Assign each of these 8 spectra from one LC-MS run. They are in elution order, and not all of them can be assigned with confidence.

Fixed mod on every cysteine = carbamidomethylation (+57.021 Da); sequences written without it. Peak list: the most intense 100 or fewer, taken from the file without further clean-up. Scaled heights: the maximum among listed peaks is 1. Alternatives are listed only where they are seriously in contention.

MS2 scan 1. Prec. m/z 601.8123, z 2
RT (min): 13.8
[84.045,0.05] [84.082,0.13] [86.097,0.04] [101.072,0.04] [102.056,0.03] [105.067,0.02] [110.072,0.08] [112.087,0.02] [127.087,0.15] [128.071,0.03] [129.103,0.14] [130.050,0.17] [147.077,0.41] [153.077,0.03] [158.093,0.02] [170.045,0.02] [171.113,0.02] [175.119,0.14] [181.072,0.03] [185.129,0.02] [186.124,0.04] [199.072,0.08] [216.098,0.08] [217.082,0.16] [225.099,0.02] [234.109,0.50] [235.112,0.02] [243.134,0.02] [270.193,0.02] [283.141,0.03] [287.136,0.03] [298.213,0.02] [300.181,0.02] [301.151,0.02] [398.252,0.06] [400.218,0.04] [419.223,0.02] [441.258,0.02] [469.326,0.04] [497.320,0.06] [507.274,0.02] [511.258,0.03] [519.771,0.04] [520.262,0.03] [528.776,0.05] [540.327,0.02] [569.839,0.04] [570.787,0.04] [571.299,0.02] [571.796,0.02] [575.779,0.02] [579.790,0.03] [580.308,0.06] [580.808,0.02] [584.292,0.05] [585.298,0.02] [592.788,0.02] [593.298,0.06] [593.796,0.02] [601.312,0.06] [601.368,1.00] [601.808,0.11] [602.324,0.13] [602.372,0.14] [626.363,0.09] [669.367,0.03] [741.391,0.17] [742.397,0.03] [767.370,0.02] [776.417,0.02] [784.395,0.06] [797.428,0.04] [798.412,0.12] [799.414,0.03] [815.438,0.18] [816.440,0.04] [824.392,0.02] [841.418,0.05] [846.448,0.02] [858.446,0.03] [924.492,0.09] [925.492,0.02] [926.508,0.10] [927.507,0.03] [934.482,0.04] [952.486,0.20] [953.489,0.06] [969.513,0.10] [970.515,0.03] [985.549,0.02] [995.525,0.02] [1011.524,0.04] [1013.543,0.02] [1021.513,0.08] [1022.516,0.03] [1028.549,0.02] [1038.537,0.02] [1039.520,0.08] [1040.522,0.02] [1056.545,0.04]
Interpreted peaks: 147.077 is y1 +Q, 234.109 is y2 +S, 419.223 is y4 +GK, 441.258 is b3 +[Carbamyl]-RIQ, 540.327 is b4 +V, 669.367 is b5 +E, 784.395 is b6 +D, 841.418 is b7 +G, 969.513 is b8 +K, 1056.545 is b9 +S, 528.776 is b9^2, 130.050 is y1-17, 216.098 is y2-18, 217.082 is y2-17, 767.370 is b6-17, 824.392 is b7-17, 952.486 is b8-17, 1038.537 is b9-18, 1039.520 is b9-17, 519.771 is b9-18^2, 520.262 is b9-17^2, 1028.549 is a9, 593.298 is parent-17^2, 601.808 is parent^2, 186.124 is int(GK), 301.151 is int(DGK), 84.045 is imm(E-18), 84.082 is imm(K-17), 86.097 is imm(L/I), 101.072 is imm(Q), 102.056 is imm(E), 112.087 is imm(R-17), 235.112 is y2 iso1, 593.796 is parent-17^2 iso1, 953.489 is b8-17 iso1, 970.515 is b8 iso1, 1040.522 is b9-17 iso1
Possible identities: {"[Carbamyl]-RIQVEDGKSQ": "50%", "something unlisted": "50%"}

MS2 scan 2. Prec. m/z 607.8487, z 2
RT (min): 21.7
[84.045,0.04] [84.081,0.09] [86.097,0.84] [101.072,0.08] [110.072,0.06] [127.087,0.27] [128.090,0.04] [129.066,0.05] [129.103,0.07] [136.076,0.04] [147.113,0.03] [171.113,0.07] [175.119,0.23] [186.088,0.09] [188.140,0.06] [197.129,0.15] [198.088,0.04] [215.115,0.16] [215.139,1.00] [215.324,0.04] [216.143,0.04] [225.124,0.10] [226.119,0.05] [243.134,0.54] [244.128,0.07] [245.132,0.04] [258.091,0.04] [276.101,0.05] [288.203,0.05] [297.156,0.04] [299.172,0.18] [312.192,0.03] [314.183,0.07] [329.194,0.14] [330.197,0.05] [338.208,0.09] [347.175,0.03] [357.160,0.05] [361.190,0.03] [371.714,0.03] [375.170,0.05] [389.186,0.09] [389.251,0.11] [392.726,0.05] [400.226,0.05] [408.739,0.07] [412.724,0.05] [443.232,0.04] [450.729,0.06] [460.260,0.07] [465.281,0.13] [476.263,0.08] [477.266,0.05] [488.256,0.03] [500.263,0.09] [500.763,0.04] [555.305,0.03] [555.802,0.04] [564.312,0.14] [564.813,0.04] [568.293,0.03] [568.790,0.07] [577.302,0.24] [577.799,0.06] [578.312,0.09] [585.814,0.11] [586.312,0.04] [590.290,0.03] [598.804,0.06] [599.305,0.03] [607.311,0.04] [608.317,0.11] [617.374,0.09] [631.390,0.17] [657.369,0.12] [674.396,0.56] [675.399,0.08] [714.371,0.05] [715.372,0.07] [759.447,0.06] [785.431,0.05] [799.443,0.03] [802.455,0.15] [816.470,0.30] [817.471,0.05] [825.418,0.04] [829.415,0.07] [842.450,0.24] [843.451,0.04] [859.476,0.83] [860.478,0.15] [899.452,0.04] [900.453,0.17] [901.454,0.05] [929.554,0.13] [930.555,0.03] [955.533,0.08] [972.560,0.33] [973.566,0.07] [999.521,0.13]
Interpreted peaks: 175.119 is y1 +R, 288.203 is y2 +I, 389.251 is y3 +T, 617.374 is y5 +GK[Carbamyl], 674.396 is y6 +G, 802.455 is y7 +Q, 859.476 is y8 +G, 972.560 is y9 +I, 243.134 is b2 +EI, 657.369 is y6-17, 785.431 is y7-17, 392.726 is y7-18^2, 842.450 is y8-17, 955.533 is y9-17, 225.124 is b2-18, 338.208 is b3-18, 215.139 is a2, 171.113 is int(IG), 186.088 is int(GQ), 299.172 is int(IGQ), 84.045 is imm(E-18), 86.097 is imm(L/I), 101.072 is imm(Q), 216.143 is a2 iso1, 675.399 is y6 iso1, 843.451 is y8-17 iso1, 860.478 is y8 iso1, 973.566 is y9 iso1
Possible identities: {"EIIGQGGK[Carbamyl]TIR": "90%"}
Theoretical neutral mass: 1213.6779 Da
Protein: Polyribonucleotide nucleotidyltransferase (pnp, A0A0S4KMU0)

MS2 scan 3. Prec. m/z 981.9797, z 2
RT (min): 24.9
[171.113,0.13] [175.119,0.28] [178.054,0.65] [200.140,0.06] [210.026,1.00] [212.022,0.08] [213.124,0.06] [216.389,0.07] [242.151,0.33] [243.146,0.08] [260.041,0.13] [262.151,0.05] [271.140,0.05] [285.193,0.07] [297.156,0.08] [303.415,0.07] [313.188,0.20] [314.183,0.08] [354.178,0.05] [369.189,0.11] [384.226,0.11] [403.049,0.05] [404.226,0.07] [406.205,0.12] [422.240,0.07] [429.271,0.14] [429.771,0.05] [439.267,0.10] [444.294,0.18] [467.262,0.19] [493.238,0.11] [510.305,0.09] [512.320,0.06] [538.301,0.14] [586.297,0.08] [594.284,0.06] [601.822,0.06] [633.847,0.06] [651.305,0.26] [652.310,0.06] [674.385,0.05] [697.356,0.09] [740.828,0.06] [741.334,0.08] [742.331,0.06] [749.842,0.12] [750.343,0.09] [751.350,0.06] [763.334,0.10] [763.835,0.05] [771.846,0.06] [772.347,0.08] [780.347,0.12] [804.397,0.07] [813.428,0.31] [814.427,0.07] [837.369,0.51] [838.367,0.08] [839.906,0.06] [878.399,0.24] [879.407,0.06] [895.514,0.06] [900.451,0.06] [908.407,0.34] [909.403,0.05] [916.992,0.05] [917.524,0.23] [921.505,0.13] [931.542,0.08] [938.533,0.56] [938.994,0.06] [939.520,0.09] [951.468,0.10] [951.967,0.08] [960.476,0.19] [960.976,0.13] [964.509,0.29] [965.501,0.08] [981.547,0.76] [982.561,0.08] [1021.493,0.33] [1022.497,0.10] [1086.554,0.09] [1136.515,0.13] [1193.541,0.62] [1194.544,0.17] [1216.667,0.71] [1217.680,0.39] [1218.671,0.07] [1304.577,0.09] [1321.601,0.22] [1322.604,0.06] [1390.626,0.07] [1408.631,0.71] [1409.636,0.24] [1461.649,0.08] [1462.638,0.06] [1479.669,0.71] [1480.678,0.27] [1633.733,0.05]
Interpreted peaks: 175.119 is y1 +R, 262.151 is y2 +S, 406.205 is y4 +GS, 493.238 is y5 +S, 594.284 is y6 +T, 651.305 is y7 +G, 780.347 is y8 +E, 837.369 is y9 +G, 908.407 is y10 +A, 1021.493 is y11 +L, 1136.515 is y12 +D, 1193.541 is y13 +G, 1321.601 is y14 +Q, 1408.631 is y15 +S, 1479.669 is y16 +A, 171.113 is b2 +GL, 242.151 is b3 +A, 313.188 is b4 +A, 1304.577 is y14-17, 1390.626 is y15-18, 1461.649 is y16-18, 1633.733 is y17-17, 467.262 is b5-17, 538.301 is b6-17, 285.193 is a4, 243.146 is int(AK[Carbamyl]), 314.183 is int(AAK[Carbamyl]), 652.310 is y7 iso1, 838.367 is y9 iso1, 909.403 is y10 iso1, 1022.497 is y11 iso1, 1194.544 is y13 iso1, 1322.604 is y14 iso1, 1409.636 is y15 iso1, 1480.678 is y16 iso1
Possible identities: {"GLAAK[Carbamyl]ASQGDLAGEGTSGSSR": "90%"}
Theoretical neutral mass: 1961.9403 Da
Protein: Putative Peptidoglycan-associated lipoprotein (NITINOP_2314, A0A0S4KXL5)

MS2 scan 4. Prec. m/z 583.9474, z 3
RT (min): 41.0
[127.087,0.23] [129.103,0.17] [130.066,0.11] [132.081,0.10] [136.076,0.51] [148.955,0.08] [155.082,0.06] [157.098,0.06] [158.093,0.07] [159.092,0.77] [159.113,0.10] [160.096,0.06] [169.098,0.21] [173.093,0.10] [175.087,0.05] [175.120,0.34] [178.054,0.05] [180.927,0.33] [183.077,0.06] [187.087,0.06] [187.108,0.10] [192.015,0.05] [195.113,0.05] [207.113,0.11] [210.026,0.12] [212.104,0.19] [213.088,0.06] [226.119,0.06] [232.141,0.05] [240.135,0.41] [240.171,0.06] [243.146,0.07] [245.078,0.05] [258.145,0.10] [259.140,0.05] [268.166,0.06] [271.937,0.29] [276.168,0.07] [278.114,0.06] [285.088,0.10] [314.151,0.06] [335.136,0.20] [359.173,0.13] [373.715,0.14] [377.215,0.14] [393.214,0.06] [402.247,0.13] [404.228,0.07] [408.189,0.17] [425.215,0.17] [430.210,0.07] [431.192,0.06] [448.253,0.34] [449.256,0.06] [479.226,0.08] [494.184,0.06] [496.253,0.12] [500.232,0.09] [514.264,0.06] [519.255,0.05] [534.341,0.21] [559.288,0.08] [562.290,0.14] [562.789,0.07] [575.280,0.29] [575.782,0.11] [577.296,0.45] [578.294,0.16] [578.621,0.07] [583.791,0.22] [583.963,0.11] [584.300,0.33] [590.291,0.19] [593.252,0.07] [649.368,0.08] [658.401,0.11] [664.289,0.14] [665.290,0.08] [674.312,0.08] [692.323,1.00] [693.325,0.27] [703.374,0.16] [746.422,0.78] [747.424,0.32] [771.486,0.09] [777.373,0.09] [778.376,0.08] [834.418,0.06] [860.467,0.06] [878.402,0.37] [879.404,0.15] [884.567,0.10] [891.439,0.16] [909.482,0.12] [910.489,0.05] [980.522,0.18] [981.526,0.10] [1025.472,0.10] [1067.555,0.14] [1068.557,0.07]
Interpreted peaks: 175.120 is y1 +R, 276.168 is y2 +T, 377.215 is y3 +T, 448.253 is y4 +A, 577.296 is y5 +E, 692.323 is y6 +D, 878.402 is y7 +W, 1025.472 is y8 +F, 514.264 is b5, 158.093 is y1-17, 259.140 is y2-17, 559.288 is y5-18, 674.312 is y6-18, 431.192 is y7-17^2, 183.077 is b2-18, 425.215 is b4-18, 496.253 is b5-18, 173.093 is a2, 359.173 is int(PNF), 430.210 is int(APNF), 159.092 is imm(W), 160.096 is imm(W) iso1, 449.256 is y4 iso1, 578.294 is y5 iso1, 693.325 is y6 iso1, 879.404 is y7 iso1
Possible identities: {"EAAK[Carbamyl]APNFWDEATTR": "90%"}
Theoretical neutral mass: 1748.8118 Da
Protein: Peptidase domain-containing protein (NITINOP_0230, A0A0S4KS49)

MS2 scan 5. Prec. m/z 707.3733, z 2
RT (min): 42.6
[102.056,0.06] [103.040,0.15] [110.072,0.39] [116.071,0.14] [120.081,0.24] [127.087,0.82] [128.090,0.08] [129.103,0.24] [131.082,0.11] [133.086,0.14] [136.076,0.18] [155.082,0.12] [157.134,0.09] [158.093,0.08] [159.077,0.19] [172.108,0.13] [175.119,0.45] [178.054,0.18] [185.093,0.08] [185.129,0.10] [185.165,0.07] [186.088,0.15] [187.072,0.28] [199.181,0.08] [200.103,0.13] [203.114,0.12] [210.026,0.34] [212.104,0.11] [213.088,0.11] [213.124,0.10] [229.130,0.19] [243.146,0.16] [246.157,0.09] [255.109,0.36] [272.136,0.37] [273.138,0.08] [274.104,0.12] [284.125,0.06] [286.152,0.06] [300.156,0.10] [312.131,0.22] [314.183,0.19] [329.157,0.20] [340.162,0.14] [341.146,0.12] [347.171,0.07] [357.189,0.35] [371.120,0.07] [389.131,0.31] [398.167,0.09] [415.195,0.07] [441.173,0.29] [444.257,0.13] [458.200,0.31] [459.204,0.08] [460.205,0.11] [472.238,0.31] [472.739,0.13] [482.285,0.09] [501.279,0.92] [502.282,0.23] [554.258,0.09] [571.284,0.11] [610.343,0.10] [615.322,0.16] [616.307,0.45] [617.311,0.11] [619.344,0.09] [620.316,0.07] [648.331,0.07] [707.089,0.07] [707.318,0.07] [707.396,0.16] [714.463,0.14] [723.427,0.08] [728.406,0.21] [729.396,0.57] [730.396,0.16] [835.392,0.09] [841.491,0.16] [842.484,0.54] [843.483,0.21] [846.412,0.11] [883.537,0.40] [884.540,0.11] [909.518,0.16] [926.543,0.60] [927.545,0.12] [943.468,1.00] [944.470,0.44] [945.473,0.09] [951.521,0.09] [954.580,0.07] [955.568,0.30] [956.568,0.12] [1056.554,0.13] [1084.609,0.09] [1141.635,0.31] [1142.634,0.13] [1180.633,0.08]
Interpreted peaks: 175.119 is y1 +R, 714.463 is y6, 926.543 is y8 +PD, 159.077 is b2 +SA, 274.104 is b3 +D, 389.131 is b4 +D, 620.316 is b12^2, 158.093 is y1-17, 909.518 is y8-17, 371.120 is b4-18, 131.082 is a2, 927.545 is y8 iso1
Possible identities: {"SADDVPDALAK[Carbamyl]IR": "40%", "something unlisted": "60%"}

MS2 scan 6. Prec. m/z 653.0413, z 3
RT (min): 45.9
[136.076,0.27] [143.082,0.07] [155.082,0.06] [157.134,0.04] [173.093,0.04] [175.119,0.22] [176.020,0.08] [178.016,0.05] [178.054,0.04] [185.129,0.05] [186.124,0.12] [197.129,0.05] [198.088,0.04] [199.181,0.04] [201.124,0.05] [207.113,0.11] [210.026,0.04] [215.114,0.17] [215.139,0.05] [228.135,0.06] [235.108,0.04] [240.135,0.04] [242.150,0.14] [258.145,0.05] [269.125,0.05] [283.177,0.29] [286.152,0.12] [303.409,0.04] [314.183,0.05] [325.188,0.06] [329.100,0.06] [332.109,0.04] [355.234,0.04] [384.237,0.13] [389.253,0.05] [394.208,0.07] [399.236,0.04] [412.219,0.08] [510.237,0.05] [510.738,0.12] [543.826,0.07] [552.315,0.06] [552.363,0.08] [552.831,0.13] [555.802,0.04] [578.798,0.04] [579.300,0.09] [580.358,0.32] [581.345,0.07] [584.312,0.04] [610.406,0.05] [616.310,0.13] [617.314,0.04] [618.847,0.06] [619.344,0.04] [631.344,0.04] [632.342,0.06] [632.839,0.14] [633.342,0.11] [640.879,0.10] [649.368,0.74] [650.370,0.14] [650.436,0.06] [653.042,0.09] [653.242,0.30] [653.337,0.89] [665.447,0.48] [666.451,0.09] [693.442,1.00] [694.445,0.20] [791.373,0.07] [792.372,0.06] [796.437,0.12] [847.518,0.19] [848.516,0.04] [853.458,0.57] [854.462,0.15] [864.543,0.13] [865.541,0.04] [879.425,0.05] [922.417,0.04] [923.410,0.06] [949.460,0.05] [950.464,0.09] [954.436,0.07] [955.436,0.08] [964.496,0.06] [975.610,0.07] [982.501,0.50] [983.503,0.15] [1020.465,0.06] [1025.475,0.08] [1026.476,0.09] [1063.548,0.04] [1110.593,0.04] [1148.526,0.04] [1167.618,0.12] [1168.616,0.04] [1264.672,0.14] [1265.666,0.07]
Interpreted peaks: 175.119 is y1 +R, 389.253 is y3 +TL, 552.315 is y4 +Y, 649.368 is y5 +P, 325.188 is y5^2, 796.437 is y6 +F, 853.458 is y7 +G, 982.501 is y8 +E, 1110.593 is y9 +K, 555.802 is y9^2, 1167.618 is y10 +G, 584.312 is y10^2, 1264.672 is y11 +P, 632.839 is y11^2, 228.135 is b2 +[Carbamyl]-AL, 384.237 is b3 +R, 580.358 is b5 +PV, 693.442 is b6 +I, 847.518 is b8 +PG, 975.610 is b9 +K, 552.831 is b10^2 +E, 581.345 is b11^2 +G, 186.124 is y3-18^2, 632.342 is y5-17, 964.496 is y8-18, 543.826 is b10-18^2, 552.363 is a5, 665.447 is a6, 653.042 is parent^3, 155.082 is int(PG), 197.129 is int(PV), 215.139 is int(TL), 240.135 is int(KE-18), 258.145 is int(KE), 283.177 is int(PGK), 412.219 is int(PGKE), 616.310 is int(PGKEGF), 136.076 is imm(Y), 617.314 is int(PGKEGF) iso1, 633.342 is y11^2 iso1, 650.370 is y5 iso1, 666.451 is a6 iso1, 694.445 is b6 iso1, 848.516 is b8 iso1, 854.462 is y7 iso1, 983.503 is y8 iso1, 1168.616 is y10 iso1, 1265.666 is y11 iso1
Possible identities: {"[Carbamyl]-ALRPVIPGKEGFPYTLR": "85%", "something unlisted": "15%"}
Theoretical neutral mass: 1956.0945 Da
Protein: Polyribonucleotide nucleotidyltransferase (pnp, A0A0S4KMU0)

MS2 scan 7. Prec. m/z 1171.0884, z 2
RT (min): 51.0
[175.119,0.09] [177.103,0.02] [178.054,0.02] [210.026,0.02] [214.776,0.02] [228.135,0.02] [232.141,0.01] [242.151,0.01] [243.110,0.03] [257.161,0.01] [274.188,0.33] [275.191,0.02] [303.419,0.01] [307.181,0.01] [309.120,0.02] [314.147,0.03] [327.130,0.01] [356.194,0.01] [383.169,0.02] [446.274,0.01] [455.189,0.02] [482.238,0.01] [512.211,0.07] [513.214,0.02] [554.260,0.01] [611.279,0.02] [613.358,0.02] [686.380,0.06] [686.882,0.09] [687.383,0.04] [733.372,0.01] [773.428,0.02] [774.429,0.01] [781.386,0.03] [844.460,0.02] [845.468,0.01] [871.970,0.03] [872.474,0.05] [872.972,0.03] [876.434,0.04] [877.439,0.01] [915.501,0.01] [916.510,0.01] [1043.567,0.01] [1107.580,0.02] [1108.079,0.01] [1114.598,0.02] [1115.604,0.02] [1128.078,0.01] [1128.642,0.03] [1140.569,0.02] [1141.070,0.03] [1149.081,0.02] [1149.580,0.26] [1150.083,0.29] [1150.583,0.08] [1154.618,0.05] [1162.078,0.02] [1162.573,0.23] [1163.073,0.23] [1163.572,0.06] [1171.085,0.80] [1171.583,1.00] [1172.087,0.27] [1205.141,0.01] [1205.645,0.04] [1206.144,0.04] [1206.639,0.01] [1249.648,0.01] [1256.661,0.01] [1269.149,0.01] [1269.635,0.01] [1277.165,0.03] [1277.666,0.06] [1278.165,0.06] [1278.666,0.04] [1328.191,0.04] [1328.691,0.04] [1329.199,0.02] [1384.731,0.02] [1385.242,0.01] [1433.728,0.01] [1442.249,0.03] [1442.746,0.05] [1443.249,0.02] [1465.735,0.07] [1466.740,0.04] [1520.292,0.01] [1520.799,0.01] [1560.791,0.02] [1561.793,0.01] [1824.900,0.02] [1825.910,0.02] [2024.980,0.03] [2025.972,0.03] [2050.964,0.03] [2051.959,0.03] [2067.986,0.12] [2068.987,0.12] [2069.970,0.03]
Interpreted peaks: 175.119 is y1 +R, 274.188 is y2 +V, 781.386 is y6, 1465.735 is y12, 733.372 is y12^2, 243.110 is b2 +[Carbamyl]-AQ, 314.147 is b3 +A, 876.434 is b8, 1560.791 is b14, 1824.900 is b16 +TY, 2067.986 is b18 +QD, 257.161 is y2-17, 383.169 is b4-18, 482.238 is b5-18, 2050.964 is b18-17, 1162.078 is parent-18^2, 1162.573 is parent-17^2, 1171.085 is parent^2, 275.191 is y2 iso1, 877.439 is b8 iso1, 1163.073 is parent-17^2 iso1, 1163.572 is parent-17^2 iso2, 1171.583 is parent^2 iso1, 1172.087 is parent^2 iso2, 1466.740 is y12 iso1, 1561.793 is b14 iso1, 1825.910 is b16 iso1, 2051.959 is b18-17 iso1, 2068.987 is b18 iso1
Possible identities: {"[Carbamyl]-AQASVGYRPPTLFETYQDVR": "35%", "something unlisted": "65%"}

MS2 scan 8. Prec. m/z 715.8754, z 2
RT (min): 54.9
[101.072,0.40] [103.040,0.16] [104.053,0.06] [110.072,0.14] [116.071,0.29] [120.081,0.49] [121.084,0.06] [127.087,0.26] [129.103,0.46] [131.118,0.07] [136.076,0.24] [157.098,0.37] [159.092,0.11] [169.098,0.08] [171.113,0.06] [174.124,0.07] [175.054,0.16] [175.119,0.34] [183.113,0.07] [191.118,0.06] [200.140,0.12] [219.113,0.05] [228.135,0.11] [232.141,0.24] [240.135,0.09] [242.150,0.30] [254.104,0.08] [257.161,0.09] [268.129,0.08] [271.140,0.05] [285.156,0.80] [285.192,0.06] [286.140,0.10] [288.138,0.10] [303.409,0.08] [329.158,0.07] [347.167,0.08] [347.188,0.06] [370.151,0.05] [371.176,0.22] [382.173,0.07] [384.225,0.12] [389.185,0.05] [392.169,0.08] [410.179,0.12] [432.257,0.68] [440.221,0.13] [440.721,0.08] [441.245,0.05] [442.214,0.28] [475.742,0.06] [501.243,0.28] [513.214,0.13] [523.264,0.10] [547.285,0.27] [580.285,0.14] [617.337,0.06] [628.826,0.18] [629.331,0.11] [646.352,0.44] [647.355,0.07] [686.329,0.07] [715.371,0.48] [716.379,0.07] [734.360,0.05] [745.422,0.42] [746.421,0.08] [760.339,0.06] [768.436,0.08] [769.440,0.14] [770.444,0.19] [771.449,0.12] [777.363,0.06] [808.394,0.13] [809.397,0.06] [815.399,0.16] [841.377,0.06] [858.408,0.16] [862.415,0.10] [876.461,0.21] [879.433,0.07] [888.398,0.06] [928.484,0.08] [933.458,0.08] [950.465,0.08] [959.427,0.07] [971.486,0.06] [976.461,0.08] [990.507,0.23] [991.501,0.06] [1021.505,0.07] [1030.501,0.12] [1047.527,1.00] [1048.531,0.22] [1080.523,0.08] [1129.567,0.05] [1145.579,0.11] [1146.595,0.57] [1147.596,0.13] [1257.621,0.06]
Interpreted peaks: 175.119 is y1 +R, 432.257 is y4 +GTV, 547.285 is y5 +D, 646.352 is y6 +V, 745.422 is y7 +V, 876.461 is y8 +M, 990.507 is y9 +N, 1047.527 is y10 +G, 1146.595 is y11 +V, 157.098 is b1 +[Carbamyl]-I, 285.156 is b2 +Q, 384.225 is b3 +V, 441.245 is b4 +G, 686.329 is b6 +NM, 1030.501 is y10-17, 1129.567 is y11-17, 1257.621 is y12-17, 628.826 is y12-18^2, 268.129 is b2-17, 129.103 is a1, 257.161 is a2, 200.140 is int(QV-28), 228.135 is int(QV), 271.140 is int(VGN), 101.072 is imm(Q), 104.053 is imm(M), 629.331 is y12-18^2 iso1, 647.355 is y6 iso1, 746.421 is y7 iso1, 991.501 is y9 iso1, 1048.531 is y10 iso1, 1147.596 is y11 iso1
Possible identities: {"[Carbamyl]-IQVGNMVVDGTVR": "90%"}
Theoretical neutral mass: 1429.7347 Da
Protein: ATP synthase subunit delta (atpH, A0A0S4KS56)

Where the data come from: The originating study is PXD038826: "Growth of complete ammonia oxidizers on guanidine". The sample was taken from Candidatus Nitrospira inopinata. Proteomics of the comammox bacterium Nitrospira inopinata grown on guanidine or ammonium as sole substrate. The design compares protein expression between the two substrate treatments, with replicate cultures. The digestion used trypsin. Run on Q Exactive HF, fragmented with HCD.